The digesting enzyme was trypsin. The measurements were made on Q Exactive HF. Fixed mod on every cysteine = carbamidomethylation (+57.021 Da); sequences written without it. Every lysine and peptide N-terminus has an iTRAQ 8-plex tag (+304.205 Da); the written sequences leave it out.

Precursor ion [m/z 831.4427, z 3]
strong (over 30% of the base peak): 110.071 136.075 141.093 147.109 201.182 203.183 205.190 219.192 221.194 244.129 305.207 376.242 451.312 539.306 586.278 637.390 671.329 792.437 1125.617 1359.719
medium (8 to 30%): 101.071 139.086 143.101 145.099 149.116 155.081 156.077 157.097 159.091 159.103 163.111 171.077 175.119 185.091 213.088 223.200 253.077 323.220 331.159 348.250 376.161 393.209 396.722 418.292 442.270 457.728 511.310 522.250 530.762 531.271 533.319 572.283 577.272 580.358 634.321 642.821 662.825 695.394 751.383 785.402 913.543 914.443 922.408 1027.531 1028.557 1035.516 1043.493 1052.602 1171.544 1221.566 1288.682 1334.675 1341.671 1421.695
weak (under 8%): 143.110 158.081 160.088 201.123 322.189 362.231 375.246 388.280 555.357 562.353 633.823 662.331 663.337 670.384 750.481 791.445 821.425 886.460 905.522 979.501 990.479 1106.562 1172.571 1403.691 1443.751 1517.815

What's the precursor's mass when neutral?
It comes to 2491.306 Da, via (m/z − 1.00728) × 3.

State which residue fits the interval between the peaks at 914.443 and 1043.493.
Peak-to-peak difference 129.050; matches glutamate (E), residue mass 129.043.

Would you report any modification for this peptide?
No, there is none to report.

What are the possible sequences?
1. HIDDEEQLGVFIPDEK: firm

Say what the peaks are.
101.071 -> immonium Q; 110.071 -> immonium H; 393.209 -> b4 2+; 396.722 -> y4 2+; 442.270 -> b1; 451.312 -> y1; 457.728 -> b5 2+; 522.250 -> b6 2+; 555.357 -> b2; 562.353 -> y2-H2O; 577.272 -> b7-H2O 2+; 580.358 -> y2; 586.278 -> b7 2+; 633.823 -> b8-H2O 2+; 634.321 -> b8-H2O 2+ isotope; 642.821 -> b8 2+; 662.331 -> b9-H2O 2+; 662.825 -> b9-NH3 2+; 670.384 -> b3; 671.329 -> b9 2+; 695.394 -> y3; 785.402 -> b4; 792.437 -> y4; 886.460 -> a5; 905.522 -> y5; 914.443 -> b5; 1043.493 -> b6; 1052.602 -> y6; 1171.544 -> b7; 1341.671 -> b9